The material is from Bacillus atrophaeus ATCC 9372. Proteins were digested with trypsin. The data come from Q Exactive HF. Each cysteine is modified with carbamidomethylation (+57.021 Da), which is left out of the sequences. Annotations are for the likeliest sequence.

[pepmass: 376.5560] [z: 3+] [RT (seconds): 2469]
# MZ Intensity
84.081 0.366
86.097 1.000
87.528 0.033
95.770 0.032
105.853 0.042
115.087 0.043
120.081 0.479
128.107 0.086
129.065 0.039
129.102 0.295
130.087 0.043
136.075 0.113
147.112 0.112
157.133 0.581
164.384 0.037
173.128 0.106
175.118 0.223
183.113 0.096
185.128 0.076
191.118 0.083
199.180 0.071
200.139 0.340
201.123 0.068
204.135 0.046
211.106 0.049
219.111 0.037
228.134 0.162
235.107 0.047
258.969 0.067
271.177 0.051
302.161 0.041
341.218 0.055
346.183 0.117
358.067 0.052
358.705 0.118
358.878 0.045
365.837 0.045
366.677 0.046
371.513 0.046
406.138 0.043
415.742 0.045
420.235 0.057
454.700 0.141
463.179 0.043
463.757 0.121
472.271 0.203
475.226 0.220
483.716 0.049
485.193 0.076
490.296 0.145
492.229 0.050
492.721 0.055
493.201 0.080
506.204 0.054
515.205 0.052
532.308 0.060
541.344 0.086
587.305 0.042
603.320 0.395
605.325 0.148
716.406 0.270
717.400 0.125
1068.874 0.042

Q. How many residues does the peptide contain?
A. Its length is 10 residues.

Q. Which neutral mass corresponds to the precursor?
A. First m/z − 1.00728, then × 3: 1126.646 Da.

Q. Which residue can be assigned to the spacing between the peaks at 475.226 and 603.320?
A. Taking the difference yields 128.094, in agreement with lysine (K), residue mass 128.095.

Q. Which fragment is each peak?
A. 175.118: y_1; 346.183: y_3; 475.226: y_4; 603.320: y_5; 302.161: y_5^2; 716.406: y_6; 358.705: y_6^2; 472.271: y_8^2; 185.128: b_2; 463.757: y_8-17^2; 157.133: a_2; 271.177: a_3; 200.139: internal LN-28; 228.134: internal LN; 341.218: internal LNL; 84.081: imm. K-17; 86.097: imm. L/I

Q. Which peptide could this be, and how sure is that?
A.
* ALNLIKENGR: confident, 99%

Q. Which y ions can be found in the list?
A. y1, y3, y4, y5, y6 and y8.

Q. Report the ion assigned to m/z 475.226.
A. The peak at m/z 475.226 is assigned to y_4, which represents the last 4 residues (ENGR), charge 1+.